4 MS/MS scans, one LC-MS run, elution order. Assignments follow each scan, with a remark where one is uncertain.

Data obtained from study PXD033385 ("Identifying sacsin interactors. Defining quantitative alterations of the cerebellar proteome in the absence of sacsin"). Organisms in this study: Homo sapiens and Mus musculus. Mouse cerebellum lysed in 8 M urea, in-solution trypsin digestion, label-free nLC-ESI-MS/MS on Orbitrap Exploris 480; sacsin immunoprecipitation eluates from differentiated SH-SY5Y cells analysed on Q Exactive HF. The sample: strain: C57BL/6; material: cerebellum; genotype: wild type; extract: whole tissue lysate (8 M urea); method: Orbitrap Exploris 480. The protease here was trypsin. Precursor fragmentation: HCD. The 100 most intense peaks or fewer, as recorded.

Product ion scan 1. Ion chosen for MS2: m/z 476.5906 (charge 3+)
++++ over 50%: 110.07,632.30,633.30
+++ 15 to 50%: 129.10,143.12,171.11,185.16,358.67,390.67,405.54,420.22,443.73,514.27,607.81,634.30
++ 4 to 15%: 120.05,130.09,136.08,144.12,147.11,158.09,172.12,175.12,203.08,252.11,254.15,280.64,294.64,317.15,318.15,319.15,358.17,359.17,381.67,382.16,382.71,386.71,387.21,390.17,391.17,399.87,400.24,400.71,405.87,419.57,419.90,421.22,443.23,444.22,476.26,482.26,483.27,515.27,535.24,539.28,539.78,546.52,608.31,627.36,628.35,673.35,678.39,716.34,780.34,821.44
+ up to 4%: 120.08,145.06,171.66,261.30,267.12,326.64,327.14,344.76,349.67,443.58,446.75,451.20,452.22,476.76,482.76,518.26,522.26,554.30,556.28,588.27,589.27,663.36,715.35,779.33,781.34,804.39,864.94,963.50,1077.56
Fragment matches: 175.12 -> y1; 400.24 -> y4; 514.27 -> y5; 627.36 -> y6; 382.71 -> y7 2+; 821.44 -> y8; 446.75 -> y9 2+; 963.50 -> y10; 482.26 -> y10 2+; 1077.56 -> y11; 539.28 -> y11 2+; 607.81 -> y12 2+; 405.54 -> y12 3+; 663.36 -> b7; 400.71 -> b8 2+; 158.09 -> y1-NH3; 518.26 -> b5-NH3; 185.16 -> a2; 476.26 -> prec 3+; 110.07 -> Imm-H; 405.87 -> y12 3+ isotope; 482.76 -> y10 2+ isotope; 539.78 -> y11 2+ isotope; 608.31 -> y12 2+ isotope; 628.35 -> y6 isotope
Call: LVHNAAGHLNGPAR selected as M+1
Assignment confidence: probable
Share of listed intensity explained: 29%; Residues whose order the peaks leave open: L1-V2, G11-A13

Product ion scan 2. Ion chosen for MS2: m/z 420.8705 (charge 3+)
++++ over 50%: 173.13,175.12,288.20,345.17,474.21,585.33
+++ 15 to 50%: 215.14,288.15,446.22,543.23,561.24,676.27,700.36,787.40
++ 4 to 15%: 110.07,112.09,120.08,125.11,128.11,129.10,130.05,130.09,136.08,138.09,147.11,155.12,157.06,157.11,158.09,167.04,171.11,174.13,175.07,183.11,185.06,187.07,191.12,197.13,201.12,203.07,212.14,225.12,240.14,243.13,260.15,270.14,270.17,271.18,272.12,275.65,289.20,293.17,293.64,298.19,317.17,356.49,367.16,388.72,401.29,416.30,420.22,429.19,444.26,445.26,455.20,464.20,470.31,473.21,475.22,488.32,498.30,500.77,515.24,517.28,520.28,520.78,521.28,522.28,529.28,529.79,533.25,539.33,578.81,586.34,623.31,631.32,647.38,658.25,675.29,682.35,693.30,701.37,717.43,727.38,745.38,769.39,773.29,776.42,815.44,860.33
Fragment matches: 175.12 -> y1; 288.20 -> y2; 401.29 -> y3; 488.32 -> y4; 585.33 -> y5; 293.17 -> y5 2+; 700.36 -> y6; 787.40 -> y7; 288.15 -> b2; 345.17 -> b3; 474.21 -> b4; 561.24 -> b5; 676.27 -> b6; 773.29 -> b7; 860.33 -> b8; 157.11 -> y1-H2O; 158.09 -> y1-NH3; 271.18 -> y2-NH3; 470.31 -> y4-H2O; 682.35 -> y6-H2O; 769.39 -> y7-H2O; 270.14 -> b2-H2O; 543.23 -> b5-H2O; 272.12 -> b5-H2O 2+; 658.25 -> b6-H2O; 260.15 -> a2; 317.17 -> a3; 446.22 -> a4; 533.25 -> a5; 157.06 -> internal-D(-h2o)S-CO; 167.04 -> internal-D(-h2o)S-H2O; 173.13 -> internal-SI-CO; 175.07 -> internal-SD-CO; 183.11 -> internal-SI-H2O; 185.06 -> internal-D(-h2o)S; 187.07 -> internal-GE; 201.12 -> internal-SI; 203.07 -> internal-SD; 112.09 -> Imm-R-NH3; 174.13 -> internal-SI-CO isotope; 289.20 -> y2 isotope; 475.22 -> b4 isotope; 586.34 -> y5 isotope; 701.37 -> y6 isotope
Call: RMGESDD(-h2o)SILR
Assignment confidence: favoured
Lower-ranked matches: RMGESDDS(-h2o)ILR - outside chance
The site of the modification is ambiguous.

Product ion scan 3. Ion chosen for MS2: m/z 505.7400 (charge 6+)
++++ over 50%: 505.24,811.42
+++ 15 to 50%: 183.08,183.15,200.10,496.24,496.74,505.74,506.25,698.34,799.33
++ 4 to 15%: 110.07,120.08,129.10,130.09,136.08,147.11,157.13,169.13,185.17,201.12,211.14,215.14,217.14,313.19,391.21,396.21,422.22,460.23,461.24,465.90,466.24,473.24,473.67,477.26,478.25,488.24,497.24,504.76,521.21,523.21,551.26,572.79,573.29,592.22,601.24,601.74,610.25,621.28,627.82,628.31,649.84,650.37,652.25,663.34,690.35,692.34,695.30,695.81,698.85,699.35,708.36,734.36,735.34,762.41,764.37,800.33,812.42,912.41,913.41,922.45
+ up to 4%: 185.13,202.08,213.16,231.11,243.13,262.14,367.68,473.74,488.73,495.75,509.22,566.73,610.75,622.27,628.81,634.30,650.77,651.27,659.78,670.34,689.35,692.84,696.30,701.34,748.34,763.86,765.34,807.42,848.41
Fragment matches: 147.11 -> y1; 262.14 -> y2; 663.34 -> y6; 762.41 -> y7; 698.34 -> y13 2+; 465.90 -> y13 3+; 763.86 -> y14 2+; 488.73 -> y27 6+; 523.21 -> b9 2+; 566.73 -> b10 2+; 610.25 -> b11 2+; 659.78 -> b12 2+; 695.30 -> b13 2+; 129.10 -> y1-H2O; 130.09 -> y1-NH3; 488.24 -> y4-NH3; 689.35 -> y13-H2O 2+; 601.24 -> b11-H2O 2+; 650.77 -> b12-H2O 2+; 651.27 -> b12-NH3 2+; 521.21 -> internal-PNGDH; 110.07 -> Imm-H; 466.24 -> y13 3+ isotope; 610.75 -> b11 2+ isotope; 764.37 -> y14 2+ isotope
Call: TM(ox)HGHDHNVSSVAIMPNGDHIVSASRDK selected as M+1
Assignment confidence: uncertain
Lower-ranked matches: TMH(ox)GHDHNVSSVAIMPNGDHIVSASRDK selected as M+1 - outside chance; TMHGH(ox)DHNVSSVAIMPNGDHIVSASRDK selected as M+1 - outside chance; TMHGHDH(ox)NVSSVAIMPNGDHIVSASRDK selected as M+1 - outside chance
The site of the modification is ambiguous.

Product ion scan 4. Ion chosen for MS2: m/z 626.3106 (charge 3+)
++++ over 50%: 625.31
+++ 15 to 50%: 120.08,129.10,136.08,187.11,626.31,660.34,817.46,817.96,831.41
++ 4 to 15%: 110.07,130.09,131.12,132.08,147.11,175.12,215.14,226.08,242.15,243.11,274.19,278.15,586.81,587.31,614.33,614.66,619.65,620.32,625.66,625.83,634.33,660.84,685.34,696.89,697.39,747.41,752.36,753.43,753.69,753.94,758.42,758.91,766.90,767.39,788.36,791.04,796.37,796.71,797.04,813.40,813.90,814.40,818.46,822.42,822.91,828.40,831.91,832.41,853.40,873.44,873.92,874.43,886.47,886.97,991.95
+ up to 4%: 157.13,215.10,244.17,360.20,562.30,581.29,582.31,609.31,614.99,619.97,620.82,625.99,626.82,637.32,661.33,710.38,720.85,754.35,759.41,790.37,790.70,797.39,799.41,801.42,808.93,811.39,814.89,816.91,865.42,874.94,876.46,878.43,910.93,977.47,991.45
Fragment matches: 175.12 -> y1; 360.20 -> y3; 586.81 -> y10 2+; 660.34 -> y11 2+; 766.90 -> y13 2+; 831.41 -> y14 2+; 215.10 -> b2; 822.42 -> y14-H2O 2+; 822.91 -> y14-NH3 2+; 187.11 -> a2; 619.97 -> prec-H2O 3+; 620.32 -> prec-NH3 3+; 120.08 -> Imm-F; 587.31 -> y10 2+ isotope; 660.84 -> y11 2+ isotope; 831.91 -> y14 2+ isotope; 832.41 -> y14 2+ 2nd isotope
Call: DVENVFTIRTPEDANR selected as M+1
Assignment confidence: secure
Share of listed intensity explained: 19%; Residues whose order the peaks leave open: D1-V2, N4-V5, T7-D13, A14-N15